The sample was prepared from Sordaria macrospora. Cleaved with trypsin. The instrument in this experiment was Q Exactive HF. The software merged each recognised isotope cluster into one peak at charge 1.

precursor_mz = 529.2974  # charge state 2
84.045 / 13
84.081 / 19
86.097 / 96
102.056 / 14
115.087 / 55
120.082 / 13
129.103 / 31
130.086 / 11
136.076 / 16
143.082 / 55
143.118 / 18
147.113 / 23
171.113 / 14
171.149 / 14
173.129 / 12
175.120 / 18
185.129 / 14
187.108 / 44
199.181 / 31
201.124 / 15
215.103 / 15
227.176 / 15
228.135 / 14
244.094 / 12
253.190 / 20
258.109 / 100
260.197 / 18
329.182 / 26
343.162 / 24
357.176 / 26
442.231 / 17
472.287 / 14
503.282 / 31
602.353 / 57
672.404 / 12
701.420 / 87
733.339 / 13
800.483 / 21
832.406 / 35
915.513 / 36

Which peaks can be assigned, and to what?
147.113 → y1 +K
260.197 → y2 +I
503.282 → y4 +NE
602.353 → y5 +V
701.420 → y6 +V
800.483 → y7 +V
915.513 → y8 +D
143.082 → b2 +AA
258.109 → b3 +D
357.176 → b4 +V
129.103 → y1-H2O
130.086 → y1-NH3
115.087 → a2
329.182 → a4
187.108 → int(DV-CO)
215.103 → int(DV)
244.094 → int(NE)
343.162 → int(VNE)
442.231 → int(VVNE)
84.045 → imm(E-H2O)
84.081 → imm(K-NH3)
86.097 → imm(L/I)
102.056 → imm(E)

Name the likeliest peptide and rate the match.
AADVVVNEIK, probability 0.99

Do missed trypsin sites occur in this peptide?
Missed sites: 0.

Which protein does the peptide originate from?
Peroxisomal hydratase-dehydrogenase-epimerase (SMACR_09269, A0A8S8ZHD1), residues 54 to 63.

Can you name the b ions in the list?
b2, b3 and b4.